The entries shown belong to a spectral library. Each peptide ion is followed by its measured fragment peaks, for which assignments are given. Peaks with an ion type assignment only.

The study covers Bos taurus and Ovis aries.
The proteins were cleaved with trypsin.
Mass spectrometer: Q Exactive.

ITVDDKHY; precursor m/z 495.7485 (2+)
72.081	15	immonium V
74.061	6	immonium T
84.081	10	immonium K-NH3
86.097	100	immonium L/I
110.072	12	immonium H
136.076	7	immonium Y
173.128	15	int TV-CO
182.081	4	y1
187.144	34	a2
197.128	9	b2-H2O
201.123	7	int TV
215.139	20	b2
244.127	4	int DK
296.197	2	b3-H2O
301.130	3	y2-H2O
319.139	30	y2
339.149	1	y5++
359.157	3	int DDK
380.170	1	y6-NH3++
388.682	6	y6++
430.203	1	y3-NH3
431.177	3	int TVDD
439.206	12	y7++
447.235	7	y3
458.226	1	int VDDK
562.261	8	y4
659.274	1	y5-H2O
677.287	20	y5
758.346	2	y6-H2O
776.355	19	y6
859.394	2	y7-H2O
877.403	15	y7
Conf.: 99%

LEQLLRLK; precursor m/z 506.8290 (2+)
84.045	15	immonium E-H2O
84.081	23	immonium K-NH3
86.097	100	immonium L/I
101.071	24	immonium Q
101.108	1	immonium K
102.055	10	immonium E
129.102	24	y1-H2O
130.086	7	y1-NH3
147.113	10	y1
199.180	2	int LL-CO
214.154	3	int QL-CO
215.139	53	a2
227.175	2	int LL
240.097	4	int EQ-H2O
242.149	2	int QL
243.133	28	b2
258.108	4	int EQ
260.197	5	y2
270.194	1	int LR
353.181	3	b3-H2O
371.191	15	b3
377.254	22	y6-NH3++
383.275	1	int LLR
385.765	10	y6++
398.287	1	y3-H2O
399.268	1	y3-NH3
416.297	12	y3
441.281	19	y7-H2O++
450.286	12	y7++
456.281	1	a4
484.272	2	b4
498.319	2	precursor-NH3++
512.355	2	y4-NH3
529.381	28	y4
625.435	2	y5-NH3
642.465	36	y5
753.492	14	y6-NH3
770.522	54	y6
838.554	1	a7
866.541	1	b7
881.552	3	y7-H2O
882.544	3	y7-NH3
899.565	13	y7
Conf.: 99%

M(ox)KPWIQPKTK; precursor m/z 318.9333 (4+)
101.071	17	immonium Q
104.053	7	immonium M
129.102	100	y1-H2O
130.086	10	y1-NH3
147.113	13	y1
159.093	10	immonium W
212.139	9	b2-CH4SO
230.149	10	y2-H2O
237.158	11	y4++
248.160	22	y2
292.181	16	y5-H2O++
292.674	22	y5-NH3++
302.934	75	precursor-CH4SO++++
303.184	46	precursor-CH4SO++++ M+1
314.676	5	precursor-NH3++++
333.198	9	y8+++
357.729	8	y6++
376.254	6	y3
450.768	4	y7++
455.296	5	y4-H2O
473.307	61	y4
495.272	6	b4-CH4SO
583.356	4	y5-H2O
584.340	12	y5-NH3
601.365	4	y5
608.354	5	b5-CH4SO
714.447	6	y6
Conf.: 99%

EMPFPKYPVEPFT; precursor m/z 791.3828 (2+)
120.065	6	y1
120.081	51	immonium F
136.076	10	immonium Y
233.095	50	a2
243.080	5	b2-H2O
249.123	25	y2-H2O
261.090	27	b2
267.133	46	y2
326.170	22	int PVE
340.130	10	b3-H2O
346.175	53	y3-H2O
358.142	9	b3
364.186	100	y3
374.172	4	int EPF
389.218	14	int PKY
423.225	6	int PVEP
470.275	10	int PFPK
475.217	4	y4-H2O
487.200	4	b4-H2O
489.233	15	int YPVE
493.229	7	y4
505.213	4	b4
536.288	4	int FPKY
570.292	6	int PVEPF
585.339	16	int PKYPV
633.338	27	int PFPKY
689.349	24	y6
714.381	97	int PKYPVE
852.412	11	y7
865.422	6	a7
875.409	24	b7-H2O
893.421	17	b7
980.511	3	y8
1059.547	5	y9-H2O
1060.549	5	y9-H2O M+1
1077.559	51	y9
1089.541	10	b9
1190.597	4	a10
1218.585	22	b10
1224.634	5	y10
Conf.: 99%